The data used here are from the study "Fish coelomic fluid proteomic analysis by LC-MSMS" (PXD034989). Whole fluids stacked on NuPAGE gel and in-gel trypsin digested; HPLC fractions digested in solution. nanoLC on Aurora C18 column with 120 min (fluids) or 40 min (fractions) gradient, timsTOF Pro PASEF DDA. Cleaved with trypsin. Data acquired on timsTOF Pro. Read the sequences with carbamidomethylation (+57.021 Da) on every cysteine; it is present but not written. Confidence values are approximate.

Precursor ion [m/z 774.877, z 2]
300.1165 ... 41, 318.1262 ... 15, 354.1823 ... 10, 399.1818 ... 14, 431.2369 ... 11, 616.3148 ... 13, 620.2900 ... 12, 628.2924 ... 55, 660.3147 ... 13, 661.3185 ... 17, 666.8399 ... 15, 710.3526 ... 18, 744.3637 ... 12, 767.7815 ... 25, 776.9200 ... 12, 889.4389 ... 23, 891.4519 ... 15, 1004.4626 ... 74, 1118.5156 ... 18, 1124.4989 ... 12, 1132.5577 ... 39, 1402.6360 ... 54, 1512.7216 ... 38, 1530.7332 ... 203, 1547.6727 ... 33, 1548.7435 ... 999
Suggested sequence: ESTVKDSELEHFK
Posterior probability: 0.99
Other contenders: none
Formula: C67H105N17O25 | Theoretical neutral mass: 1547.7468 Da | Backbone bonds with an ion: 9 of 12 | Neutral mass: 1547.739 Da
Peak assignments: 300.1165: b3-H2O | 318.1262: b3 | 399.1818: b4-H2O | 431.2369: y3 | 616.3148: y10^2 | 628.2924: b11^2 | 660.3147: b6 | 666.8399: y11^2 | 710.3526: y12^2 | 889.4389: y7 | 1004.4626: y8 | 1118.5156: b10 | 1132.5577: y9 | 1402.6360: b12 | 1548.7435: precursor